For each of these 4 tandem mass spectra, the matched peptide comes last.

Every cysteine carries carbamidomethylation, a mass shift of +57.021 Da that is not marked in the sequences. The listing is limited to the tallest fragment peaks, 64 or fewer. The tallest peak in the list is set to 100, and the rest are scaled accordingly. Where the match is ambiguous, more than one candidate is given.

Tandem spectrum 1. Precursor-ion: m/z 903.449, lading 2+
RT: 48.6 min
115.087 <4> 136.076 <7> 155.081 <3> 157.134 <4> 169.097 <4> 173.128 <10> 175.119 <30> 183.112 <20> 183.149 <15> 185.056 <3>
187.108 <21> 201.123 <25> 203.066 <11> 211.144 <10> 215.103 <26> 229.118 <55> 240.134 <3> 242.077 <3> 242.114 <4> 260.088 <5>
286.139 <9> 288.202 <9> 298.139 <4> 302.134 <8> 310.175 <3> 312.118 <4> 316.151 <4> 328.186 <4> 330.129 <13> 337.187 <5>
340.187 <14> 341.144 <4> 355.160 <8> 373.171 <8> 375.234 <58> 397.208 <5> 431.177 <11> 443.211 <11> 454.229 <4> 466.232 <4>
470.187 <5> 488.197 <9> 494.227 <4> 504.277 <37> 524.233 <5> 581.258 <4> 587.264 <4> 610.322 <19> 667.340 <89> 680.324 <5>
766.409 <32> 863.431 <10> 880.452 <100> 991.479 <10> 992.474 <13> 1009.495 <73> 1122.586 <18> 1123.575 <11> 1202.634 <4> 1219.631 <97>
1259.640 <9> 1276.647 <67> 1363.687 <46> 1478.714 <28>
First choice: LDVDSGPLENVYESIR
How sure: firm
Species: Homo sapiens | Observed mass: 1804.883 Da | Residues whose order the peaks leave open: L1-D2
Peak identities:
y(1) 175.119
y(2) 288.202
y(3) 375.234
y(4) 504.277
y(5) 667.340
y(6) 766.409
y(7) 880.452
y(8) 1009.495
y(9) 1122.586
y(10) 1219.631
y(10) 2+ 610.322
y(11) 1276.647
y(12) 1363.687
y(13) 1478.714
b(2) 229.118
b(3) 328.186
b(4) 443.211
b(6) 587.264
y(7)-NH3 863.431
y(8)-H2O 991.479
y(8)-NH3 992.474
b(3)-H2O 310.175
a(2) 201.123
internal GP 155.081
internal PL-CO 183.149
internal DS-H2O 185.056
internal DV-CO 187.108
internal DS 203.066
internal PL 211.144
internal DV 215.103
internal DSG-H2O 242.077
internal SGP 242.114
internal DSG 260.088
internal VDS 302.134
internal DVD 330.129
internal PLE 340.187
internal GPLE 397.208
internal PLEN 454.229
imm Y 136.076

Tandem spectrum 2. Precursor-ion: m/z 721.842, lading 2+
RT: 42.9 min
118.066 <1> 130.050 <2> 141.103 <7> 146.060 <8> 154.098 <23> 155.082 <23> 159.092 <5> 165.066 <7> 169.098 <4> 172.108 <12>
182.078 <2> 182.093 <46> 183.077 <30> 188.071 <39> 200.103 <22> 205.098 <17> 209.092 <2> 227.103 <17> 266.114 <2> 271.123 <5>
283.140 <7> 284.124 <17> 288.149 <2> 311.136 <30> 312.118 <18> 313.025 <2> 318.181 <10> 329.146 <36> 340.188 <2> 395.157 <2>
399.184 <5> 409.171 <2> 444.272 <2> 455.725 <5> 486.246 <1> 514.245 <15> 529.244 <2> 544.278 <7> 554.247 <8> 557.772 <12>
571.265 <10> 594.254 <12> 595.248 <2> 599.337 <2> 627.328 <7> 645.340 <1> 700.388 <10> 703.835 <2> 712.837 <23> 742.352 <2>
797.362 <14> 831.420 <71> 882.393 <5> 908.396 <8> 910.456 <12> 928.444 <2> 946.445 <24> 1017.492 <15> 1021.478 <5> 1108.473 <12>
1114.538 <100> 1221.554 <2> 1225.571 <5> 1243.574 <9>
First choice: QAEPADMRPEIW
How sure: firm
Species: Homo sapiens | Observed mass: 1441.669 Da | Residues whose order the peaks leave open: Q1-A2, M7-R8, P9-E10
Peak identities:
y(1) 205.098
y(2) 318.181
y(4) 544.278
y(6) 831.420
y(7) 946.445
y(8) 1017.492
y(9) 1114.538
y(9) 2+ 557.772
y(10) 1243.574
b(2) 200.103
b(3) 329.146
y(7)-H2O 928.444
y(10)-H2O 1225.571
b(2)-H2O 182.093
b(2)-NH3 183.077
b(3)-H2O 311.136
b(3)-NH3 312.118
b(4)-NH3 409.171
b(6)-H2O 594.254
b(10)-NH3 1108.473
b(10)-H2O 2+ 554.247
b(11)-NH3 1221.554
a(2) 172.108
prec-H2O 2+ 712.837
internal PA-CO 141.103
internal PA 169.098
internal EP-H2O 209.092
internal EP 227.103
internal PAD 284.124
internal MR 288.149
internal PEI 340.188
internal MRPE 514.245
internal PADMR 571.265
imm W 159.092

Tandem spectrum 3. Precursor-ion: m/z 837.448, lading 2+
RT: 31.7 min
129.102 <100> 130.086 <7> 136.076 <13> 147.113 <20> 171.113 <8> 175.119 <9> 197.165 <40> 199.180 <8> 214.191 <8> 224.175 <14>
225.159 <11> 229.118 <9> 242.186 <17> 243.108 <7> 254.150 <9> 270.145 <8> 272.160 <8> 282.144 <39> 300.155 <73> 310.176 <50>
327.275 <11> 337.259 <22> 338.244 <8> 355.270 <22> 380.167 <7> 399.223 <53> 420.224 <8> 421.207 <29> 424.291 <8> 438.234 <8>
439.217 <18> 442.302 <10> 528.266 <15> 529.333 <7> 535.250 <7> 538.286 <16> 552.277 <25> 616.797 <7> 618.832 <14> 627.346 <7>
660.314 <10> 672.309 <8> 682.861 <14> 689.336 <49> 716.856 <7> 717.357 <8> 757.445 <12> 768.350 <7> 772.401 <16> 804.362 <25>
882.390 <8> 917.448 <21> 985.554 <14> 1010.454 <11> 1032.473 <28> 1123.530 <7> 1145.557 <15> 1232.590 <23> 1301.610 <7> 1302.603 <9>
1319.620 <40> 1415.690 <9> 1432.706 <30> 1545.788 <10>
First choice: KLLSSLDIDHNQYK
How sure: firm
Observed mass: 1672.881 Da | Residues whose order the peaks leave open: none
Peak identities:
y(1) 147.113
y(2) 310.176
y(3) 438.234
y(4) 552.277
y(5) 689.336
y(6) 804.362
y(7) 917.448
y(8) 1032.473
y(9) 1145.557
y(10) 1232.590
y(10) 2+ 616.797
y(11) 1319.620
y(11) 2+ 660.314
y(12) 1432.706
y(12) 2+ 716.856
y(13) 1545.788
b(2) 242.186
b(3) 355.270
b(4) 442.302
b(5) 529.333
b(7) 757.445
b(9) 985.554
b(11) 2+ 618.832
b(12) 2+ 682.861
y(1)-H2O 129.102
y(1)-NH3 130.086
y(3)-H2O 420.224
y(3)-NH3 421.207
y(4)-NH3 535.250
y(5)-NH3 672.309
y(11)-H2O 1301.610
y(11)-NH3 1302.603
y(12)-NH3 1415.690
b(2)-H2O 224.175
b(2)-NH3 225.159
b(3)-H2O 337.259
b(3)-NH3 338.244
b(4)-H2O 424.291
a(2) 214.191
a(3) 327.275
internal LD 229.118
internal NQ 243.108
internal HNQ 380.167
imm Y 136.076
y(12) 2+ isotope 717.357

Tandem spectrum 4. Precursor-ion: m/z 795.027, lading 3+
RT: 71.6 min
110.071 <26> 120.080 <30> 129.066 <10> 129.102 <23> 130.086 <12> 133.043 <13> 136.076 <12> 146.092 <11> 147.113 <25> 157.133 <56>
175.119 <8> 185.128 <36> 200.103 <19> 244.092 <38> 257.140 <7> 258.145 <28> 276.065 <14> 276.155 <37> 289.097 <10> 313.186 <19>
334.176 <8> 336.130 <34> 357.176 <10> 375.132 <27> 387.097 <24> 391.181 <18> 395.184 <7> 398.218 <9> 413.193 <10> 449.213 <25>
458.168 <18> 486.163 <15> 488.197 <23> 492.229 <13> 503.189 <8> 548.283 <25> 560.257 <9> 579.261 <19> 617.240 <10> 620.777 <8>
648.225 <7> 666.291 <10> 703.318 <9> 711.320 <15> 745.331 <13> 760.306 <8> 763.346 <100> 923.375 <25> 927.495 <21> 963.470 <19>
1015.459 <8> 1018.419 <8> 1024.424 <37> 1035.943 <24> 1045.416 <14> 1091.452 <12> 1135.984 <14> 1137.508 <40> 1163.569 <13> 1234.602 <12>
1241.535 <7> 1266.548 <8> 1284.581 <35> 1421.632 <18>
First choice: LAQCDVFQHFLTCPSSTDEK
How sure: firm
Species: Homo sapiens | Observed mass: 2382.059 Da | Residues whose order the peaks leave open: L1-A2, C4-Q8
Peak identities:
y(1) 147.113
y(2) 276.155
y(3) 391.181
y(4) 492.229
y(5) 579.261
y(6) 666.291
y(7) 763.346
y(8) 923.375
y(9) 1024.424
y(10) 1137.508
y(11) 1284.581
y(12) 1421.632
y(12) 2+ 711.320
y(17) 2+ 1035.943
b(2) 185.128
b(3) 313.186
y(1)-H2O 129.102
y(1)-NH3 130.086
y(2)-H2O 258.145
y(7)-H2O 745.331
y(10)-H2O 2+ 560.257
a(2) 157.133
internal AQ 200.103
internal CD 276.065
internal QC 289.097
internal CDV 375.132
internal HFL 398.218
internal FQH 413.193
internal PSSTD 488.197
internal QCDV 503.189
internal PSSTDE 617.240
imm H 110.071
imm F 120.080
imm C(cam) 133.043

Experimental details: The sample was taken from Homo sapiens. Fragmentation | HCD.